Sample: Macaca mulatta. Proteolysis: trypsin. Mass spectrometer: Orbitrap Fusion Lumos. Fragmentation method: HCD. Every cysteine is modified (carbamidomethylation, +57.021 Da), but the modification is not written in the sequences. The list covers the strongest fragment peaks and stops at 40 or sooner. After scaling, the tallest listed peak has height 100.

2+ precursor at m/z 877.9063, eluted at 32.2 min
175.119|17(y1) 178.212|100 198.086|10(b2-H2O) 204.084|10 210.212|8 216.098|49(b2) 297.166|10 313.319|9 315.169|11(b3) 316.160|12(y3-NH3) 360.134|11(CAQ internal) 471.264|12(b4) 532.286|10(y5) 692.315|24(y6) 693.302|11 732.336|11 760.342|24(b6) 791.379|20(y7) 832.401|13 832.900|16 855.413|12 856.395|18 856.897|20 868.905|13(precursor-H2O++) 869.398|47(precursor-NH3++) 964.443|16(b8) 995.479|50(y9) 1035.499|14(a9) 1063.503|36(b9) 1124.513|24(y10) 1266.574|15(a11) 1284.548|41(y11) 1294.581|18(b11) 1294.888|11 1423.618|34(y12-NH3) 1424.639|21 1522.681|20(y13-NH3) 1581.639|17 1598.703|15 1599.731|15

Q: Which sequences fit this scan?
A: SQVRCEGFVCAQTGR
Confidence in the match: 99%
Also possible: -

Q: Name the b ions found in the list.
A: b2, b3, b4, b6, b8, b9 and b11.

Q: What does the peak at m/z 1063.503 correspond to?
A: m/z 1063.503 is labelled b9, which refers to the first 9 residues (SQVRCEGFV), charge 1+.